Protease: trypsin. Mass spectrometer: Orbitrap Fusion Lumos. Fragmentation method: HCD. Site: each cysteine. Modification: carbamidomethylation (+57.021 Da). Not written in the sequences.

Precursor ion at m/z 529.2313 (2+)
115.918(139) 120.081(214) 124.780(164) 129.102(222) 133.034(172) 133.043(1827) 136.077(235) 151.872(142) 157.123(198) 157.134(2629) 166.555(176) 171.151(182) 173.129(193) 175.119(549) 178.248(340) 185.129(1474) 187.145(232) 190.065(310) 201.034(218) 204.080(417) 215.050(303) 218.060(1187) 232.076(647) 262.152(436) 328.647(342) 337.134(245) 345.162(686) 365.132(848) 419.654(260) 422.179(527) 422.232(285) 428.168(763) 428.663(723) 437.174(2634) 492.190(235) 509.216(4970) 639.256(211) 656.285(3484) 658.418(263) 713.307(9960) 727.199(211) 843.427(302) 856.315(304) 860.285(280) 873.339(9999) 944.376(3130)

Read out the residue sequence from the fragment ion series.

Converting the precursor at m/z 529.2313 (2+) to neutral mass gives 1056.448 Da.

y series read C-terminus first; origin at water plus a proton (19.018):
y1 175.119: +156.101 = R
y2 262.152: +87.033 = S
y3 422.179: +160.027 = C(+57.02)
y4 509.216: +87.037 = S
y5 656.285: +147.069 = F
y6 713.307: +57.022 = G
y7 873.339: +160.032 = C(+57.02)
y8 944.376: +71.037 = A
Delta (MH+ - last y): 113.08 = L/I

b series, N-terminal residue first, counted from a proton (1.007):
b2 185.129: +184.122 = a gap that fits A + L/I (order open)
b3 345.162: +160.033 = C(+57.02)

matched_peptide = LACGFSCSR; calculated_mass = 1056.448 Da. These steps cannot tell L from I.

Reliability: 99%
Peak labels: 175.119 y1+, 262.152 y2+, 422.179 y3+, 509.216 y4+, 656.285 y5+, 328.647 y5++, 713.307 y6+, 873.339 y7+, 437.174 y7++, 944.376 y8+, 185.129 b2+, 345.162 b3+, 492.190 y4-NH3+, 639.256 y5-NH3+, 856.315 y7-NH3+, 428.168 y7-H2O++, 428.663 y7-NH3++, 157.134 a2+, 190.065 internal CG-CO, 204.080 internal AC-CO, 218.060 internal CG, 232.076 internal AC, 365.132 internal CGF, 120.081 imm F, 133.043 imm C(cam)